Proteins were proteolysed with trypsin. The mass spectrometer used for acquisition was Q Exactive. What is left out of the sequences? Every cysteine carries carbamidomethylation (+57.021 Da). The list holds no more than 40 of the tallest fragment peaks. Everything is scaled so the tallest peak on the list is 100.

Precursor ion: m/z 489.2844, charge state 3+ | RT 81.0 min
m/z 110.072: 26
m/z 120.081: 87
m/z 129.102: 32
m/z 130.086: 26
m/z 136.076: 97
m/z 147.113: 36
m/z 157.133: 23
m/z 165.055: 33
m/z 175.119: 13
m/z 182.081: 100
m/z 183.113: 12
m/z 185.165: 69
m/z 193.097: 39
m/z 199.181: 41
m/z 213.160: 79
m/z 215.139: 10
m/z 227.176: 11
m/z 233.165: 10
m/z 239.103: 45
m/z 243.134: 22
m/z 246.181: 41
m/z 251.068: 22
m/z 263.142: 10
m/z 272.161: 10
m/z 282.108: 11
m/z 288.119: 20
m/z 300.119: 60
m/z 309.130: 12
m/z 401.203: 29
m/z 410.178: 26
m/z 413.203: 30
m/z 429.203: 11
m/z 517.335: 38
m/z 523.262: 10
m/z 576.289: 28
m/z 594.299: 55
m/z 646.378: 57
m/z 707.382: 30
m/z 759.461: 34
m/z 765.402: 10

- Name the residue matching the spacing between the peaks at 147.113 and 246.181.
  Observed 99.068, residue mass 99.068, matched to valine (V).

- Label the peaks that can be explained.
  147.113 = y1; 246.181 = y2; 517.335 = y5; 646.378 = y6; 759.461 = y7; 309.130 = b3; 410.178 = b4; 523.262 = b5; 594.299 = b6; 707.382 = b7; 129.102 = y1-H2O; 130.086 = y1-NH3; 576.289 = b6-H2O; 272.161 = int SAI; 288.119 = int ESA; 401.203 = int LESA; 110.072 = H immonium

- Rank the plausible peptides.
  GHNTLALLESAIVK, 0.99

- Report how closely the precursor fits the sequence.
  Compared with the calculated m/z (489.2840), the error amounts to +0.9 ppm.